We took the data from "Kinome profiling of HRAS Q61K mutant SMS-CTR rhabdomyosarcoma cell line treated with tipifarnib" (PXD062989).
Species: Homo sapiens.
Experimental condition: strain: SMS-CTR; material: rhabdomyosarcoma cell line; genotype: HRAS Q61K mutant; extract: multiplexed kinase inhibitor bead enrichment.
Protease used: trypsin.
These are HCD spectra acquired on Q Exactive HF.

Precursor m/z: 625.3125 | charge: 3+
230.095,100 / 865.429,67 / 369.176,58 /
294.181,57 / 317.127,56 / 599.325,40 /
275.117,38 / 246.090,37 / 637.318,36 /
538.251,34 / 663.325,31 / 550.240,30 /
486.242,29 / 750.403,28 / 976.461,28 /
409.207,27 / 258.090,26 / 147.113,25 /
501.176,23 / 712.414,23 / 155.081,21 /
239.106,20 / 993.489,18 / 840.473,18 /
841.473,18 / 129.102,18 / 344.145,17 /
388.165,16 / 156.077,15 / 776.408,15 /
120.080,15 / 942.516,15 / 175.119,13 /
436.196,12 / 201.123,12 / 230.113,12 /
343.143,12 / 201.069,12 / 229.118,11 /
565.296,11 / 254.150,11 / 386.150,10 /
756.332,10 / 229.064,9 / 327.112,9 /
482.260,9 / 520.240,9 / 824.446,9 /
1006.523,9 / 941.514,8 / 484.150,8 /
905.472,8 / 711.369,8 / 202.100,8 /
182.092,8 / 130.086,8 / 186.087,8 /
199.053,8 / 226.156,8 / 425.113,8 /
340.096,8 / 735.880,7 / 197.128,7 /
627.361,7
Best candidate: MNAAPGVDLTQLLNNM(ox)R
Confidence in the match: confident, 99%
Modifications: oxidation on M16 | Molecular formula: C77H132N24O26S2 | Calculated mass: 1872.9186 Da | Mass error: -1.6 ppm | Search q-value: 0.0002 | Neutral mass: 1872.916 Da
Identified fragments: 175.119 [y1]; 229.064 [b2-NH3]; 246.090 [b2]; 317.127 [b3]; 388.165 [b4]; 436.196 [y3]; 486.242 [y4-CH4SO]; 550.240 [y4]; 599.325 [y5-CH4SO]; 663.325 [y5]; 756.332 [b8]; 776.408 [y6]; 840.473 [y7-CH4SO]; 841.473 [y7-CH4SO+i]; 941.514 [y8-CH4SO]